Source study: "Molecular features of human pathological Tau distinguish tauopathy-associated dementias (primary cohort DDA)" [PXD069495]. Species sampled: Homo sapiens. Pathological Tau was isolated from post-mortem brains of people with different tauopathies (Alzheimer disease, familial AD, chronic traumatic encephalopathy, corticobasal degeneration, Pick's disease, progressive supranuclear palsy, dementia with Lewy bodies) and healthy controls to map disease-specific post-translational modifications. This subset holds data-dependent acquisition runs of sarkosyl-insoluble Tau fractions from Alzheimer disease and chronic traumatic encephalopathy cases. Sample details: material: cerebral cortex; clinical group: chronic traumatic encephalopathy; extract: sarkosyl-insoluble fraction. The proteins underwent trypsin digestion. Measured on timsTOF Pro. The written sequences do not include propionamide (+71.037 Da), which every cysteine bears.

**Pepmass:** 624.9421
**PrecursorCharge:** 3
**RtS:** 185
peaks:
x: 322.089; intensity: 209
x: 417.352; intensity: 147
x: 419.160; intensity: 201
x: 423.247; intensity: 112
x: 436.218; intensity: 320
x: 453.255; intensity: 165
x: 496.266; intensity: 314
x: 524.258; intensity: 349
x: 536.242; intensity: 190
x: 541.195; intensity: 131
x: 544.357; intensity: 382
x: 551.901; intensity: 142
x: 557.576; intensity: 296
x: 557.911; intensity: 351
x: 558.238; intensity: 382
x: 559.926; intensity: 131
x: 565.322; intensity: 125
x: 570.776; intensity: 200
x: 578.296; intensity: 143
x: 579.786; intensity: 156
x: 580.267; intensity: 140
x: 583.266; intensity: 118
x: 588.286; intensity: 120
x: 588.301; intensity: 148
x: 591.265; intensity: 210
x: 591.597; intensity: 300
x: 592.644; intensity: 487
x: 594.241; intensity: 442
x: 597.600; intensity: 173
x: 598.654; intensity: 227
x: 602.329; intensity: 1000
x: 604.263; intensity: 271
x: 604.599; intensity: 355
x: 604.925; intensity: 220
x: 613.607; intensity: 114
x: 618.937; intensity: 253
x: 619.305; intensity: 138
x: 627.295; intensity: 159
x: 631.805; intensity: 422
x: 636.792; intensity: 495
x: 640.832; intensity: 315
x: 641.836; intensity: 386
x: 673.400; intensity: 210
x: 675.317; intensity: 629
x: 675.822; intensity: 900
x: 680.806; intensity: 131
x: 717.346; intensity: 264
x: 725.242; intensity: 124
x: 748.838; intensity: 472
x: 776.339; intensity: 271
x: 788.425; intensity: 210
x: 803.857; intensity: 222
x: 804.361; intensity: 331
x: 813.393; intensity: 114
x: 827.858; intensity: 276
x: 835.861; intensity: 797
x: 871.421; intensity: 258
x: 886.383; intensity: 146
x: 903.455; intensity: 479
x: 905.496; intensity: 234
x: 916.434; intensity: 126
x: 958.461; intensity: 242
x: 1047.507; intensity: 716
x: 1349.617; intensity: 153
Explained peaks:
y12++ isotope 675.822
y14++ 835.861
y9 1047.507
y12++ 675.317
y7 903.455
y13++ 748.838
y11++ 631.805
y4 544.357
y14+++ isotope 557.911
y9++ 524.258
y14-CH4SO++ isotope 804.361
y14+++ 557.576
parent-H2O+++ 618.937
y14-CH4SO++ 803.857
y5 673.400
y6 788.425
y15++ 886.383
y10++ 588.286
Candidates:
- TTCM[Oxidation]SSQGSDDEQIKR (very strong, 99%)
PTMs: oxidation on M4
Chemical formula: C71H121N23O32S2
Calculated mass: 1871.7989 Da
Matched intensity: 40%
Cleavages seen: 11 of 15
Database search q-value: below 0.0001
Source protein: Septin-10 (SEPTIN10, Q9P0V9)
Organism: Homo sapiens
Precursor neutral mass: 1871.804 Da